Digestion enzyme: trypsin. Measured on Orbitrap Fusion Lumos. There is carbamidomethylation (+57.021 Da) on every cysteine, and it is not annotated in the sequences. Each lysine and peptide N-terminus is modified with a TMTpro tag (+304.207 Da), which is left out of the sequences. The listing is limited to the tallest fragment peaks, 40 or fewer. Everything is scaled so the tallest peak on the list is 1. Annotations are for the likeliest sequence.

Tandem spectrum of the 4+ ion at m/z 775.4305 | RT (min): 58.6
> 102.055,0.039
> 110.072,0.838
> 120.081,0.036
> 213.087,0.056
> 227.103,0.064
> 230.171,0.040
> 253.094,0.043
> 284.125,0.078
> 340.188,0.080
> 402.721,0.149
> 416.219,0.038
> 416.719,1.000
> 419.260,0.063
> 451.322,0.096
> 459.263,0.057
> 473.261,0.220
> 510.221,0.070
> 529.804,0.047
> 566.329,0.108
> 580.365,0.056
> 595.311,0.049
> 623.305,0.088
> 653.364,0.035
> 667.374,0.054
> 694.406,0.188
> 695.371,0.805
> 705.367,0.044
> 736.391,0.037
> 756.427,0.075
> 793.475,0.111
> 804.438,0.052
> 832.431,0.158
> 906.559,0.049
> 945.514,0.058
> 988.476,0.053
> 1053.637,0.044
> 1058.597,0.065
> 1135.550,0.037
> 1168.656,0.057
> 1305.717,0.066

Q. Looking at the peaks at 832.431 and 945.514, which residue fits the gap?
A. Difference 113.083, in line with leucine or isoleucine (L/I) (residue mass 113.084).

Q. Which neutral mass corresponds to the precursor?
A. First m/z − 1.00728, then × 4: 3097.693 Da.

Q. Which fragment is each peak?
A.
451.322  y1
580.365  y2
694.406  y3
793.475  y4
906.559  y5
1053.637  y6
1168.656  y7
1305.717  y8
653.364  y8^2
756.427  y17^3
419.260  b1
566.329  b2
695.371  b3
832.431  b4
416.719  b4^2
945.514  b5
473.261  b5^2
1058.597  b6
529.804  b6^2
667.374  a3
804.438  a4
213.087  internal PD
227.103  internal PE
253.094  internal HD
284.125  internal PDA
340.188  internal PEL
510.221  internal PDAPE
623.305  internal PDAPEL
102.055  imm E
110.072  imm H
120.081  imm F

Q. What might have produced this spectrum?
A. NFEHLIPDAPELIHDFLVNEK
Match confidence: confident
Not ruled out: nothing close

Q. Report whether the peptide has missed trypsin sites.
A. No missed cleavages.

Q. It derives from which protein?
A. Coatomer subunit beta (Copb1, Q9JIF7), residues 165 to 185.

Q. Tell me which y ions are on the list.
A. y1, y2, y3, y4, y5, y6, y7, y8 and y17.

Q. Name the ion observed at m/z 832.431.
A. The signal at m/z 832.431 is annotated b4: the first 4 residues (NFEH), charge 1+.